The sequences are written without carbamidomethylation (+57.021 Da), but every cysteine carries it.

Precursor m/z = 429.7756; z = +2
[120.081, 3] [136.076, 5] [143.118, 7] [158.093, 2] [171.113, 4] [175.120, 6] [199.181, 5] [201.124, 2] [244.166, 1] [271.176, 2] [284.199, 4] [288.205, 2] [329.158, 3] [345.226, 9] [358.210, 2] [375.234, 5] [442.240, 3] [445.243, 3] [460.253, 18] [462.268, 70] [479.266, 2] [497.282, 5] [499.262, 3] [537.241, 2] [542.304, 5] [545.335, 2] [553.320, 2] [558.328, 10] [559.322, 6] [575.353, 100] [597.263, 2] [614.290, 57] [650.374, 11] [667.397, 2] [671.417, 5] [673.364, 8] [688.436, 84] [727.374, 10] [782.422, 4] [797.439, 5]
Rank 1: GLLLSSIR
P(correct): 99%
Runners-up: none in contention
PTMs: none | Chemical formula: C38H71N11O11 | Matched intensity: 63% | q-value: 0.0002 | From protein: 3-methyl-2-oxobutanoate dehydrogenase (2-methylpropanoyl-transferring) (BN1205_099490, B9PIV3) | Order not shown by the fragments: G1-L2
Peaks accounted for: 175.12 y1; 288.21 y2; 375.23 y3; 462.27 y4; 575.35 y5; 688.44 y6; 171.11 b2; 284.20 b3; 158.09 y1-NH3; 271.18 y2-NH3; 358.21 y3-NH3; 445.24 y4-NH3; 558.33 y5-NH3; 143.12 a2; 201.12 LS internal

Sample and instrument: Species in the dataset: Homo sapiens and Toxoplasma gondii RH. Infected human fibroblasts were lysed in cell lysis buffer. Proteins were stacked on a NuPAGE gel and digested in-gel with trypsin. NanoLC-MS/MS used a 200 cm µPAC column, a 360-min gradient and a Q Exactive HF. Sample details: strain: RH AP2XII-1 mAID / AP2XI-2 mAID; material: infected human foreskin fibroblast cells; genotype: AP2XII-1 and AP2XI-2 conditional double knockdown (auxin-inducible degron); treatment: indole-3-acetic acid (AP2 depletion); time: 48 h; medium: DMEM with 10% fetal bovine serum. Digestion enzyme: trypsin. MS/MS acquired on Q Exactive HF.